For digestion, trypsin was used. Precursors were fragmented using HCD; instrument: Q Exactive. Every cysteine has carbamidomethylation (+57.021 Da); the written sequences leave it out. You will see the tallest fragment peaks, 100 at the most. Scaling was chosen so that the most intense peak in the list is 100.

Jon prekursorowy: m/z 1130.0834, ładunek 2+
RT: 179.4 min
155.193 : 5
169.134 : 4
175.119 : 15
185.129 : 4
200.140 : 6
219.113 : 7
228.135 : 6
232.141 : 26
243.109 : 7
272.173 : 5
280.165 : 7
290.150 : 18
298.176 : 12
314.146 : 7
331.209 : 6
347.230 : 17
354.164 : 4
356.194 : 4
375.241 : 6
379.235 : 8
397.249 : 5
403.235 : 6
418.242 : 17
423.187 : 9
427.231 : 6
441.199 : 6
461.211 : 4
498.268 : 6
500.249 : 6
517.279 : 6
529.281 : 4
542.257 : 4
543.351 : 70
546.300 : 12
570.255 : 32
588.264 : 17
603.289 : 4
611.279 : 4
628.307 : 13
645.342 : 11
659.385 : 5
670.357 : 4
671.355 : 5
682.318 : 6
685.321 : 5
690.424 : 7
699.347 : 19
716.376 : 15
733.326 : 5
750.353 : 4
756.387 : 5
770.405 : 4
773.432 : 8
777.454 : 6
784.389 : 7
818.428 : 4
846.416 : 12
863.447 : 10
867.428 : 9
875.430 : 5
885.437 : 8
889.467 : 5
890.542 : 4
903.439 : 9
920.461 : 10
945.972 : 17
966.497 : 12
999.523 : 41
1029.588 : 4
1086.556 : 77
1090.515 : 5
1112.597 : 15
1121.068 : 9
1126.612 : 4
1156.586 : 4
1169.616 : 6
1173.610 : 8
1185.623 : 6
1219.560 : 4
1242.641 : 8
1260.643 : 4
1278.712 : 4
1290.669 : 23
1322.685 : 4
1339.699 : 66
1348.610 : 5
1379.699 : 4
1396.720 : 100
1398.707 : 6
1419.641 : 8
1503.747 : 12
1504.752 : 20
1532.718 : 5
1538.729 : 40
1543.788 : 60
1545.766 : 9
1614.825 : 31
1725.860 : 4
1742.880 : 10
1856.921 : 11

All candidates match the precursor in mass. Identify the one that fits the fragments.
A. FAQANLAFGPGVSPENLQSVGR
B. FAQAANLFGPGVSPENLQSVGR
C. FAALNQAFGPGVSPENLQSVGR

(C)

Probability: 99%
Labelled peaks: 175.119 [y(1)]; 185.129 [int(AL)]; 200.140 [int(LN-CO)]; 219.113 [b(2)]; 228.135 [int(LN)]; 232.141 [y(2)]; 243.109 [int(NQ)]; 290.150 [b(3)]; 314.146 [int(NQA)]; 331.209 [y(3)]; 356.194 [int(LNQ)]; 375.241 [a(4)]; 403.235 [b(4)]; 418.242 [y(4)]; 427.231 [int(ALNQ)]; 500.249 [b(5)-NH3]; 517.279 [b(5)]; 546.300 [y(5)]; 628.307 [b(6)-NH3]; 645.342 [b(6)]; 659.385 [y(6)]; 670.357 [y(13)++]; 699.347 [b(7)-NH3]; 716.376 [b(7)]; 773.432 [y(7)]; 846.416 [b(8)-NH3]; 863.447 [b(8)]; 885.437 [y(8)-NH3]; 903.439 [b(9)-NH3]; 920.461 [b(9)]; 999.523 [y(9)]; 1086.556 [y(10)]; 1121.068 [precursor-H2O++]; 1156.586 [b(12)-NH3]; 1173.610 [b(12)]; 1185.623 [y(11)]; 1242.641 [y(12)]; 1260.643 [b(13)]; 1339.699 [y(13)]; 1379.699 [y(14)-NH3]; 1396.720 [y(14)]; 1543.788 [y(15)]; 1614.825 [y(16)]; 1725.860 [y(17)-NH3]; 1742.880 [y(17)]; 1856.921 [y(18)]